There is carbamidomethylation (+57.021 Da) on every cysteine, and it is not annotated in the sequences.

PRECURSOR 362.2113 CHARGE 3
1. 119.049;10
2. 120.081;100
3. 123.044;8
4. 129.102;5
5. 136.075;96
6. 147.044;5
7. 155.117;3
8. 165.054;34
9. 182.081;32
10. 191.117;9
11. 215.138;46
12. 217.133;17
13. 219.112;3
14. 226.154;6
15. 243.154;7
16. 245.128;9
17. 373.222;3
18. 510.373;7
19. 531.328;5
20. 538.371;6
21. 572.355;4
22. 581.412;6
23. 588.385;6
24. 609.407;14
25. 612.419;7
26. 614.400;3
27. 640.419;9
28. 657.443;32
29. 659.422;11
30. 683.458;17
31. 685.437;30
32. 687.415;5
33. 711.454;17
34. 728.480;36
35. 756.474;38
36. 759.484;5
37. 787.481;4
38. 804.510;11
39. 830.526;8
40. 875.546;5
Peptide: FPKKLAFAY
Confidence: firm
Next best: none found
PTMs: none | Chemical formula: C56H81N11O11 | Monoisotopic mass: 1083.6117 Da | Bonds covered: 5 of 8 | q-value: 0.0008 | Residues the ladder does not order: F1-P2, K4-L5, F7-A8
Fragment matches: 182.081: y1 +Y; 245.128: b2 +FP; 373.222: b3 +K; 614.400: b5 +KL; 685.437: b6 +A; 217.133: a2; 657.443: a6; 191.117: internal AF-CO; 219.112: internal AF; 226.154: internal PK; 538.371: internal PKKLA; 120.081: immonium F; 136.075: immonium Y

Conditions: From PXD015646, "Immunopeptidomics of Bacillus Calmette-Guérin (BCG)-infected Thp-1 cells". PMA-differentiated THP-1 cells infected with BCG-GFP; lysis, immunoprecipitation with W6/32 (HLA class I), acid elution, RP-HPLC cleanup into two pooled fractions (odd/even); nanoLC-MS/MS on Orbitrap Fusion Lumos, HCD, searched with no enzyme specificity. Undigested sample; no protease applied. Measurements were performed with Orbitrap Fusion Lumos as the instrument.